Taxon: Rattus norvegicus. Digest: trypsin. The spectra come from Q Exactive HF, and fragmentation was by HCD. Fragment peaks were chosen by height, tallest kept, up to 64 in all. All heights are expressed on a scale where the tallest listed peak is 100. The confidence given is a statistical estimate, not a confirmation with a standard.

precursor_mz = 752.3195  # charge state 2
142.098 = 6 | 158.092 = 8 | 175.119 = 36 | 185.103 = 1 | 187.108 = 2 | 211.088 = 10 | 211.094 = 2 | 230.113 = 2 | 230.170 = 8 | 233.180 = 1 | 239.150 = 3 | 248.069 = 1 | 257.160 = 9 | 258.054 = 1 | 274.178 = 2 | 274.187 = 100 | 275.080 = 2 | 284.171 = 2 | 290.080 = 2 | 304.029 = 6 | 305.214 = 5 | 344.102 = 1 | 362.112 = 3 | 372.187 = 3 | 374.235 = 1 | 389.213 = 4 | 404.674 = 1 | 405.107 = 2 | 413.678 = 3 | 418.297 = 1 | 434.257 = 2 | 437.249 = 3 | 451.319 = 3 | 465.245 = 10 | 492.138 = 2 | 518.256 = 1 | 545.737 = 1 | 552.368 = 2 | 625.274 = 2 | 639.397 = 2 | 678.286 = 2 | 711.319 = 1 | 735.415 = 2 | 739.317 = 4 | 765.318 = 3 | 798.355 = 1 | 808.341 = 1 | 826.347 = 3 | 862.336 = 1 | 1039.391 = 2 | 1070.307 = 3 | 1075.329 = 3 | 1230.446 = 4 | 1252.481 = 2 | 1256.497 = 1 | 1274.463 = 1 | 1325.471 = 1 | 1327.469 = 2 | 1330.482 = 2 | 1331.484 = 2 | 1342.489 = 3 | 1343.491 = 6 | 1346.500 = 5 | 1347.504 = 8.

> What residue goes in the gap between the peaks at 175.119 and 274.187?
Observed 99.068, residue mass 99.068, matched to valine (V).

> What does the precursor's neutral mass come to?
1502.624 Da, i.e. (m/z − 1.00728) × 2.

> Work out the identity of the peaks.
[(158.092, "y1-NH3"), (175.119, "y1"), (248.069, "internal SC[+57.0215]"), (257.160, "y2-NH3"), (274.187, "y2"), (275.080, "internal C[+57.0215]N"), (290.080, "internal C[+57.0215]E"), (305.214, "cleaved tag"), (344.102, "internal C[+57.0215]NS-H2O"), (362.112, "internal C[+57.0215]NS"), (372.187, "y3-NH3"), (389.213, "y3"), (405.107, "internal C[+57.0215]ED"), (437.249, "a1"), (465.245, "b1"), (492.138, "internal SC[+57.0215]ED"), (518.256, "y4"), (625.274, "b2"), (678.286, "y5"), (711.319, "a3"), (739.317, "b3"), (765.318, "y6"), (798.355, "a4"), (808.341, "b4-H2O"), (826.347, "b4"), (862.336, "y7-NH3"), (1039.391, "y8"), (1230.446, "b7")]

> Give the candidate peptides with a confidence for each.
[+304.2071]-C[+57.0215]C[+57.0215]NSC[+57.0215]EDVR
Probability: 99%

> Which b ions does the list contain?
b1, b2, b3, b4 and b7.

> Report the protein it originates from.
Endoplasmic reticulum-Golgi intermediate compartment protein (Ergic3, D3ZU83), residues 210 to 218.

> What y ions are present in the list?
y1, y2, y3, y4, y5, y6 and y8.